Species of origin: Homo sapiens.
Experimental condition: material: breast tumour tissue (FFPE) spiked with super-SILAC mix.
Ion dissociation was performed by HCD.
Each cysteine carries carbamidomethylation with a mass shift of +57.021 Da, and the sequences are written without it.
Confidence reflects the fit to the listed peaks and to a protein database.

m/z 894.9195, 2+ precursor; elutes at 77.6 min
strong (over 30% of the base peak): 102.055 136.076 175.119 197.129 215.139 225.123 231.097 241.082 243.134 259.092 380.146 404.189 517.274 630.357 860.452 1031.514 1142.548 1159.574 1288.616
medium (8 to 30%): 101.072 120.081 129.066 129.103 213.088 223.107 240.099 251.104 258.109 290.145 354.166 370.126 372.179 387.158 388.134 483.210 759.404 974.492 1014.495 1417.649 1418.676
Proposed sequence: ELEEEQGNTELINDR
Probability correct: 0.99
Lower-ranked matches: none in contention
Mods: none; Calculated mass: 1787.8174 Da; Intensity explained: 82%; Bonds covered: 13 of 14
Annotation: 101.072 -> immonium Q, 102.055 -> a1, 175.119 -> y1, 213.088 -> internal TE-H2O, 215.139 -> a2, 225.123 -> b2-H2O, 231.097 -> internal TE, 240.099 -> internal EQ-H2O, 241.082 -> internal EE-H2O, 243.134 -> b2, 258.109 -> internal EQ, 259.092 -> internal EE, 290.145 -> y2, 354.166 -> b3-H2O, 370.126 -> internal EEE-H2O, 372.179 -> b3, 388.134 -> internal EEE, 404.189 -> y3, 483.210 -> b4-H2O, 517.274 -> y4, 630.357 -> y5, 759.404 -> y6, 860.452 -> y7, 974.492 -> y8, 1014.495 -> y9-NH3, 1031.514 -> y9, 1142.548 -> y10-NH3, 1159.574 -> y10, 1288.616 -> y11, 1417.649 -> y12